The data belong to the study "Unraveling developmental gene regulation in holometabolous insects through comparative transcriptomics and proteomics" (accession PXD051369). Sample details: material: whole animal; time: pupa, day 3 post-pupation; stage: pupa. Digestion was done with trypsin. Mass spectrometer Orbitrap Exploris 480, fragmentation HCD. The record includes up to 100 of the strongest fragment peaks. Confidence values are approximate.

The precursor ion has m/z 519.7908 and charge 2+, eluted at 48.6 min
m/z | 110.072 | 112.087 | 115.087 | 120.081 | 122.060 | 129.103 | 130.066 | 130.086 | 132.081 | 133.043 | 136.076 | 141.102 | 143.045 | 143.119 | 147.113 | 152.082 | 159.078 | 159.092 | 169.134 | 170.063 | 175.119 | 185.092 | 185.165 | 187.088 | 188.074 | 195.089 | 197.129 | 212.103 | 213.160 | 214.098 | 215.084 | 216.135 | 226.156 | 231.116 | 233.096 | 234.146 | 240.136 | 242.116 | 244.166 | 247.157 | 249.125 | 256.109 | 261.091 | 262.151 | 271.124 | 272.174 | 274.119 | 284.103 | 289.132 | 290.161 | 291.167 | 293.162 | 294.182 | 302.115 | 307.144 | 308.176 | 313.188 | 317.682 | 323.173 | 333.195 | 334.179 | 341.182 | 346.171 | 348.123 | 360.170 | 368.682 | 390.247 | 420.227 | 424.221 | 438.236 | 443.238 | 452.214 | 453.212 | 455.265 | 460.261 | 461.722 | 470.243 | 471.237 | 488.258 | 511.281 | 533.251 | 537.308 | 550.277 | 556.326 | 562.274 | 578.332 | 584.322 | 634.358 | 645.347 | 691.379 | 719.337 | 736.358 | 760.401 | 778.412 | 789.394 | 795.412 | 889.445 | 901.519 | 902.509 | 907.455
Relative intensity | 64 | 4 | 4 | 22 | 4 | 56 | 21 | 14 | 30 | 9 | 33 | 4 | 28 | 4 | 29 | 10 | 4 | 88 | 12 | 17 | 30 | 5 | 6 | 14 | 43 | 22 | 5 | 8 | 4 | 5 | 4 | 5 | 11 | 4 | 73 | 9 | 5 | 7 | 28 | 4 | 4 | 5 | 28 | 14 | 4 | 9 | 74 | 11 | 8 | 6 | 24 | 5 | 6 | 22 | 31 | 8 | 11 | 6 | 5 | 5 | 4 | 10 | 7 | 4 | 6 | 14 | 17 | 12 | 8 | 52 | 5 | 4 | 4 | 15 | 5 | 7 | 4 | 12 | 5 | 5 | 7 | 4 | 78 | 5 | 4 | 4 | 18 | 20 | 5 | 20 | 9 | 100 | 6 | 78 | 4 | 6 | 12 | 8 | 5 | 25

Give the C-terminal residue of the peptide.
Lysine, K.

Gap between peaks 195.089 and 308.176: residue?
The gap is 113.087, which matches leucine or isoleucine (L/I), residue mass 113.084.

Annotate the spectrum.
147.113 (y(1)), 244.166 (y(2)), 455.265 (y(4)), 901.519 (y(8)), 195.089 (b(2)), 308.176 (b(3)), 471.237 (b(4)), 584.322 (b(5)), 795.412 (b(7)), 129.103 (y(1)-H2O), 130.086 (y(1)-NH3), 226.156 (y(2)-H2O), 341.182 (y(3)-NH3), 438.236 (y(4)-NH3), 290.161 (b(3)-H2O), 556.326 (a(5)), 511.281 (parent-NH3^2+), 334.179 (internal GIY), 110.072 (immonium H), 136.076 (immonium Y)

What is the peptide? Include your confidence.
1) HGIYLPNPK: 0.99
Another precursor seems to contribute: MESGPVFGSK (2+, m/z 519.75): 234.146 (y(2)), 261.091 (b(2)), 291.167 (y(3)), 348.123 (b(3)), 537.308 (y(5)), 634.358 (y(6)), 691.379 (y(7)), 778.412 (y(8)), 907.455 (y(9))